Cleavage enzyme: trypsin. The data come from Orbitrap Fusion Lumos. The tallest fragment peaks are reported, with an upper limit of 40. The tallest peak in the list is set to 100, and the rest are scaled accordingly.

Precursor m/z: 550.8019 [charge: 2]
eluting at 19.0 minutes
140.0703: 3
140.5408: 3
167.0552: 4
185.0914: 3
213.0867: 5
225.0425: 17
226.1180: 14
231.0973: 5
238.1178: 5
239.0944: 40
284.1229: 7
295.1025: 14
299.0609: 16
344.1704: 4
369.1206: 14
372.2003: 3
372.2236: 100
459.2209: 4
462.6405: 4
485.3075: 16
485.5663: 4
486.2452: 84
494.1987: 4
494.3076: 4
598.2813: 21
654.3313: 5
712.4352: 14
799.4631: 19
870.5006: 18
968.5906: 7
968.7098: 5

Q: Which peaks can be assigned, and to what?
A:
| m/z | ion |
|---|---|
| 372.22 | y3 +PQK |
| 485.31 | y4 +I |
| 712.44 | y6 +NI |
| 799.46 | y7 +S |
| 870.50 | y8 +A |
| 231.10 | b2 +ET |
| 213.09 | b2-H2O |
| 284.12 | b3-H2O |
| 598.28 | b6-H2O |
| 226.12 | internal PQ |

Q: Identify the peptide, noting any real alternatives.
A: ETASNIIPQK (99%)

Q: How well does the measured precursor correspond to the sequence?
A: Using the theoretical m/z of 550.8009, one obtains an error of +1.7 ppm.

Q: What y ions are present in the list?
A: y3, y4, y6, y7 and y8.

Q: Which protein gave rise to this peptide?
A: Uncharacterized protein (SS50377_14331, V6LMA0), residues 9 to 18.

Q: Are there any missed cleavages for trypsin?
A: No missed sites.